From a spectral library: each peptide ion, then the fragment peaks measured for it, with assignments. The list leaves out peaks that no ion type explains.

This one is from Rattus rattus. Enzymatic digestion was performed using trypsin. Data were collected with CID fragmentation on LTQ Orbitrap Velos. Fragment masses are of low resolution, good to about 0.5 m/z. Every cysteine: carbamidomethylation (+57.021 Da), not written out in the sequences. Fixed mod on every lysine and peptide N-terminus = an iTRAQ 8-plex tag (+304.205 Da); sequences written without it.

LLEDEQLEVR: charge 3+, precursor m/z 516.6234
{175.14, 0.25} y(1)
{257.23, 0.06} y(2)-NH3
{274.28, 0.86} y(2)
{313.77, 0.04} y(5)-H2O^2
{322.85, 0.06} y(5)^2
{387.50, 0.04} y(6)^2
{403.32, 1.00} y(3)
{404.34, 0.19} y(3) isotope
{418.39, 0.94} b(1)
{419.36, 0.10} b(1) isotope
{444.97, 0.19} y(7)^2
{452.70, 0.22} b(5)^2
{531.38, 0.84} b(2)
{532.36, 0.13} b(2) isotope
{564.55, 0.06} b(7)-H2O^2
{565.91, 0.17} y(9)^2
{573.50, 0.78} b(7)^2
{627.36, 0.05} y(5)-NH3
{638.02, 0.70} b(8)^2
{644.41, 0.49} y(5)
{645.43, 0.15} y(5) isotope
{660.48, 0.60} b(3)
{661.48, 0.14} b(3) isotope
{687.58, 0.40} b(9)^2
{773.49, 0.08} y(6)
{775.53, 0.23} b(4)
{776.53, 0.05} b(4) isotope
{871.48, 0.04} y(7)-NH3
{888.54, 0.15} y(7)
{889.51, 0.06} y(7) isotope
{904.53, 0.13} b(5)
{905.52, 0.04} b(5) isotope
{1017.58, 0.05} y(8)
{1032.56, 0.35} b(6)
{1033.68, 0.14} b(6) isotope
Assignment confidence: 99%

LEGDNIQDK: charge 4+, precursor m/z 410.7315
{209.78, 0.15} b(1)^2
{274.28, 0.14} b(2)^2
{283.90, 0.27} y(2)^2
{347.81, 0.73} y(3)^2
{417.44, 0.62} b(5)^2
{418.39, 0.64} b(1)
{419.38, 0.08} b(1) isotope
{451.31, 0.34} y(1)
{452.44, 0.05} y(1) isotope
{473.90, 1.00} b(6)^2
{547.37, 0.40} b(2) or y(7)^2
{566.28, 0.92} y(2)
{567.27, 0.20} y(2) isotope
{602.94, 0.09} y(8)-H2O^2
{604.29, 0.03} b(3)
{611.83, 0.39} y(8)^2
{694.20, 0.12} y(3)
{719.23, 0.04} b(4)
Assignment confidence: 99%